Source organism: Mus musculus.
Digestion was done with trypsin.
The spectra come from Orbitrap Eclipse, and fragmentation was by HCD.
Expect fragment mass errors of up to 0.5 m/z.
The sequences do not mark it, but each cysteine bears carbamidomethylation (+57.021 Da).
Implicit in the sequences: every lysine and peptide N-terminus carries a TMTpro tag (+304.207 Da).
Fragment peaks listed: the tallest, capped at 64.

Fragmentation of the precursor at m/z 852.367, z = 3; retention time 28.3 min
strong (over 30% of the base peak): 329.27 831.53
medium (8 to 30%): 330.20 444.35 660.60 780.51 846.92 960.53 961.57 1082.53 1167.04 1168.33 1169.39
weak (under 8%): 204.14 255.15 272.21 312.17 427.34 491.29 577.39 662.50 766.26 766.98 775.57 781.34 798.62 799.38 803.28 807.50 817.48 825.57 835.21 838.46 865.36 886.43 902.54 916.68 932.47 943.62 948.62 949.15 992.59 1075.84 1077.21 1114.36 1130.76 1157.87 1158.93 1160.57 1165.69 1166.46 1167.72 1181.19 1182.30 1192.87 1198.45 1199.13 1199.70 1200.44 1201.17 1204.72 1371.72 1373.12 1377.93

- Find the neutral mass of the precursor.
  Result 2554.079 Da; calc: (m/z − 1.00728) × 3.

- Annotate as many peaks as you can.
  y2 +PR 272.21; y3 +G 329.27; y4 +D 444.35; y6 +SE 660.60; y7 +D 775.57; y9 +GQ 960.53; y11 +ED 1204.72; y14++ +RAQ 780.51; y16++ +ED 902.54; b2 +GE 491.29; b11++ 798.62; b14++ +GQD 948.62; y4-NH3 427.34; y8-NH3 886.43; y9 M+1 961.57

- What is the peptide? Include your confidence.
  GENM[+15.9949]EDRAQEDGQDSEDGPR, probability 99%

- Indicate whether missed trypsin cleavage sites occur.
  The missed-cleavage count is 1, with no cut after R7.

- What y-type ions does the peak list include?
  y2, y3, y4, y6, y7, y9, y11, y14 and y16.

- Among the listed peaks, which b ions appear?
  b2, b11 and b14.

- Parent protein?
  Hepatoma-derived growth factor-related protein 2 (Hdgfl2, Q3UMU9), residues 606 to 625.